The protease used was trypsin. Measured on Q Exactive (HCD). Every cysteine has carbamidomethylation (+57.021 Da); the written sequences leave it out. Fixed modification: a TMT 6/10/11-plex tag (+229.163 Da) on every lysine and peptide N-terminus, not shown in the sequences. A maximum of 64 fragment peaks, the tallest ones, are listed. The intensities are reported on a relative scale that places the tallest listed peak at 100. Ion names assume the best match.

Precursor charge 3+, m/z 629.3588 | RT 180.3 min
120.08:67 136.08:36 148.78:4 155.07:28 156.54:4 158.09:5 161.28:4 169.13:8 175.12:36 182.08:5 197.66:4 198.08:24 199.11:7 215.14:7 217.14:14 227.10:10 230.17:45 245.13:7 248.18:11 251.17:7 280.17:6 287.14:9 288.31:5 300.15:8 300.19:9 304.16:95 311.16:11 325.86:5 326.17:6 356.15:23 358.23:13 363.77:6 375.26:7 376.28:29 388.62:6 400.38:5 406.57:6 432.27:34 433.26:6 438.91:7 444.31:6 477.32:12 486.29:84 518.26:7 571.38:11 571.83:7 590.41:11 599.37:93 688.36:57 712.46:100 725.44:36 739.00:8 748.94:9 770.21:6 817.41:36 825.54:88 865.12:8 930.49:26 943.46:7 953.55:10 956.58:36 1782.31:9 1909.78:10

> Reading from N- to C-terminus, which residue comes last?
Arginine (R).

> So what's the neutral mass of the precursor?
The expression (m/z − 1.00728) × 3 evaluates to 1885.055 Da.

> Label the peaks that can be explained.
- 158.09: y1-17
- 175.12: y1
- 217.14: int. LM-28
- 230.17: cleaved tag
- 245.13: int. LM
- 287.14: y2-17
- 300.15: int. LEG
- 304.16: y2
- 358.23: b1
- 486.29: b2
- 518.26: y4
- 571.38: a3
- 599.37: b3
- 688.36: y6
- 712.46: b4
- 817.41: y7
- 825.54: b5
- 930.49: y8
- 956.58: b6

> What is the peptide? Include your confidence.
QQLLLMLEGLVDER (high)

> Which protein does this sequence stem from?
Myomegalin (PDE4DIP, Q5VU43), residues 857 to 870.

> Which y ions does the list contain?
y1, y2, y4, y6, y7 and y8.

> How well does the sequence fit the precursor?
Calculated m/z 629.3588 implies an error of 0.0 ppm.